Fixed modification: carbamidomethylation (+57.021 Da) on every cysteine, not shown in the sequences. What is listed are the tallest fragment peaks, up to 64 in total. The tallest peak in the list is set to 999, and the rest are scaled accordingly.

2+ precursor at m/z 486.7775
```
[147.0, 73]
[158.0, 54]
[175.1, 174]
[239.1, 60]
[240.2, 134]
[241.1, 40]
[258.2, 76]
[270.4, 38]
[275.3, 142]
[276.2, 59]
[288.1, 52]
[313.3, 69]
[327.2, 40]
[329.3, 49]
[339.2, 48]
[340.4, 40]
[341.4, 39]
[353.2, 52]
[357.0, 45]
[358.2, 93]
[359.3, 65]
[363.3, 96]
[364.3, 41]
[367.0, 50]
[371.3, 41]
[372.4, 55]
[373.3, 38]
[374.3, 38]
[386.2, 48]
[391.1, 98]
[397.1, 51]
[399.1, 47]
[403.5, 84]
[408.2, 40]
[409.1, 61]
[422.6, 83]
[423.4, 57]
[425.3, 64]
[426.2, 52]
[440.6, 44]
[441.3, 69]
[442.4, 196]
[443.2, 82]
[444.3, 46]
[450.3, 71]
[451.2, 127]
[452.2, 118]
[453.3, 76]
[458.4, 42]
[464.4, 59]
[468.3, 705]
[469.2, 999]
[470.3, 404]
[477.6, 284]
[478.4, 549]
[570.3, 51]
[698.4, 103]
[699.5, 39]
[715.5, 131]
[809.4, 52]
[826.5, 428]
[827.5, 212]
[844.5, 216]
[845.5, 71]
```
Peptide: KEALQQKQ - 0.99
PTMs: none; Elemental formula: C41H73N13O14; Monoisotopic mass: 971.5400 Da; Precursor mass error: +0.5 ppm; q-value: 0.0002; Organism: Rattus norvegicus; Stretches of unproven order: none
What each peak is: 275.3 (y(2)), 715.5 (y(6)), 358.2 (y(6)++), 844.5 (y(7)), 329.3 (b(3)), 442.4 (b(4)), 570.3 (b(5)), 698.4 (b(6)), 826.5 (b(7)), 386.2 (y(3)-NH3), 240.2 (b(2)-H2O), 425.3 (b(4)-NH3), 809.4 (b(7)-NH3), 477.6 (parent-H2O++), 699.5 (b(6) isotope), 845.5 (y(7) isotope)

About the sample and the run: Sample from Rattus norvegicus. Conditions of this sample: strain: Brown Norway; material: retina. Digestion protease: trypsin. Instrument = LTQ Orbitrap Velos. MS2 resolution: low (0.5 m/z tolerance).